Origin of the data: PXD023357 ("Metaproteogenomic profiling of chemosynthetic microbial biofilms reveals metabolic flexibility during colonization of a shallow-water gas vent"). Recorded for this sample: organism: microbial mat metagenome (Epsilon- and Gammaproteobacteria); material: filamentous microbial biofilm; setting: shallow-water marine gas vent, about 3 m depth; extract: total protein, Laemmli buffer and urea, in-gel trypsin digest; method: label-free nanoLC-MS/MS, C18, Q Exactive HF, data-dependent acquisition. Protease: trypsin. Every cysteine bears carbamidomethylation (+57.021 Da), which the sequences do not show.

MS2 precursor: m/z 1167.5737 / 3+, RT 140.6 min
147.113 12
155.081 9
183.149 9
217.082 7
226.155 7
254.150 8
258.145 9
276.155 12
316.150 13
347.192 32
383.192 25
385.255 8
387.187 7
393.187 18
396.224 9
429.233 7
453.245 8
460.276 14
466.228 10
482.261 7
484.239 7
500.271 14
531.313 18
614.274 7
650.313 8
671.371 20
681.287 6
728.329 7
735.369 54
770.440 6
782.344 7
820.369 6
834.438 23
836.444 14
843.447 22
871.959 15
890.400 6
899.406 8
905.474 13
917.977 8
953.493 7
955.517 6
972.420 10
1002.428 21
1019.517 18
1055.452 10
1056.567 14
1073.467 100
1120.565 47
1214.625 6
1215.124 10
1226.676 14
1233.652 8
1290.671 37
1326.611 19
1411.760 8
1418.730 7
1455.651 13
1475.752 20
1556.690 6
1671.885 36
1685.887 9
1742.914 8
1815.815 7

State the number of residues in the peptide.
35 residues.

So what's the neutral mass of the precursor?
The value is 3499.699 Da, the product of (m/z − 1.00728) and 3.

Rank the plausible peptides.
TPGHPEYGYAPGVETTTGPLGQGITNAVGM(ox)AIAEK
P(correct): 99%

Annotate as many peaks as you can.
{"y1": 147.113, "y2": 276.155, "y3": 347.192, "y4": 460.276, "y5": 531.313, "y7": 735.369, "y8": 834.438, "y9": 905.474, "y9 2+": 453.245, "y10": 1019.517, "y11": 1120.565, "y12": 1233.652, "y13": 1290.671, "y14": 1418.730, "y15": 1475.752, "y17": 1685.887, "y17 2+": 843.447, "y18": 1742.914, "y18 2+": 871.959, "y25 2+": 1214.625, "b4": 393.187, "b7": 782.344, "b9": 1002.428, "b10": 1073.467, "b12 2+": 614.274, "b13": 1326.611, "b14": 1455.651, "b14 2+": 728.329, "b15": 1556.690, "b18": 1815.815, "y2-H2O": 258.145, "y7-CH4SO": 671.371, "y8-CH4SO": 770.440, "y10-CH4SO": 955.517, "y11-CH4SO": 1056.567, "y13-CH4SO": 1226.676, "y15-CH4SO": 1411.760, "b10-H2O": 1055.452, "b16-H2O 2+": 820.369, "b18-H2O 2+": 899.406, "int PG": 155.081, "int PGV": 254.150, "int PGVE": 383.192, "int GVET": 387.187, "int PLGQ": 396.224, "int PGVET": 484.239, "int PEYGYA": 681.287, "y25 2+ isotope": 1215.124}

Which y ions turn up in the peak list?
y1, y2, y3, y4, y5, y7, y8, y9, y10, y11, y12, y13, y14, y15, y17, y18 and y25.

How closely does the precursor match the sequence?
A theoretical m/z of 1167.5716 puts the error at +1.8 ppm.